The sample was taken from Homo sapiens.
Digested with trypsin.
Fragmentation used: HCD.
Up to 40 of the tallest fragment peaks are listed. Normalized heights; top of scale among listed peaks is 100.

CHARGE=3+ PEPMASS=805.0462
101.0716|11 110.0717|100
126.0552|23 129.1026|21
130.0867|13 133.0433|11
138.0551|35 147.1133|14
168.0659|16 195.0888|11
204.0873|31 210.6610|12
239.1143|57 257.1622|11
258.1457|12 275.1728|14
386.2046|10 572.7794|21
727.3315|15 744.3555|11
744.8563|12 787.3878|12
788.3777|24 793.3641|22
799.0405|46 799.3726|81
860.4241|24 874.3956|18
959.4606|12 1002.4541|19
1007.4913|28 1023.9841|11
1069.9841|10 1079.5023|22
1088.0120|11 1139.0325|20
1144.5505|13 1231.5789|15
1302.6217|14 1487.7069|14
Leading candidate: HTQQ(deam)SETLGQASHFNQTNQQK
Confidence: 0.85
Runners-up: HTQ(deam)QSETLGQASHFNQTNQQK, probability 0.15
Modified residues: deamidation on Q4
Bonds covered: 11 of 20
Source protein: Repetin (RPTN, Q6XPR3)
Residues: 246-266
Species: Homo sapiens
Measured neutral mass: 2412.117 Da
Peak identities (top candidate):
ion	m/z
imm(Q)	101.0716
imm(H)	110.0717
y1-H2O	129.1026
y1-NH3	130.0867
y1	147.1133
b2	239.1143
y2-H2O	257.1622
y2-NH3	258.1457
y2	275.1728
y3-NH3	386.2046
y9²⁺	572.7794
y13²⁺	744.3555
y13²⁺ M+1	744.8563
p-H2O³⁺	799.0405
p-NH3³⁺	799.3726
y7	860.4241
y17²⁺	959.4606
y8	1007.4913
y18²⁺	1023.9841
b19²⁺	1069.9841
y19-NH3²⁺	1079.5023
y19²⁺	1088.0120
y9	1144.5505
y10	1231.5789
y11	1302.6217
y13	1487.7069